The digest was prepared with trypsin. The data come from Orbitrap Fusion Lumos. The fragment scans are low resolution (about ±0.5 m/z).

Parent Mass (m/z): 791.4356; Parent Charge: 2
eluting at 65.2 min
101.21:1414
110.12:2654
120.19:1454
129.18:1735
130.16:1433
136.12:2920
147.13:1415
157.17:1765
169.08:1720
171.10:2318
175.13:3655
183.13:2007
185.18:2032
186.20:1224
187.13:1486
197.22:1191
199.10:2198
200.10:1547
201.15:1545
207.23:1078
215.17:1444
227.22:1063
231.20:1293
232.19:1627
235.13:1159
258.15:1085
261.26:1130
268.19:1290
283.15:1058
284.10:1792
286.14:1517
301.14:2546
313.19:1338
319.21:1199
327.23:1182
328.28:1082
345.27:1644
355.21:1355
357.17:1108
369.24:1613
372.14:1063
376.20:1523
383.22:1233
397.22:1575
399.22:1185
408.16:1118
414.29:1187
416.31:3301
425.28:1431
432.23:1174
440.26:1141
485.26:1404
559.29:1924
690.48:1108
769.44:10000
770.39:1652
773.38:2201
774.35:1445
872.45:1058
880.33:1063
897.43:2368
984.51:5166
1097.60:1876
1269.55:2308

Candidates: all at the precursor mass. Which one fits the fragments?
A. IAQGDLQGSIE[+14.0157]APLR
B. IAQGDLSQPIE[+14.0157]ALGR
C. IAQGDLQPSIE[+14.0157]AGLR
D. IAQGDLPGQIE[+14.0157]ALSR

It is B, IAQGDLSQPIE[+14.0157]ALGR. Matches (b and y ions) = 7 for A, 13 for B, 10 for C and 8 for D.

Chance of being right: 90%
Fragment annotation:
a2 or y1-H2O	157.17
y1	175.13
b2	185.18
y2-NH3	215.17
y2	232.19
b3	313.19
y3-H2O	327.23
y3	345.27
y4-NH3	399.22
y4	416.31
b5	485.26
y5	559.29
y7	769.44
y7 iso1	770.39
y8	897.43
y9	984.51
y10	1097.60
y12	1269.55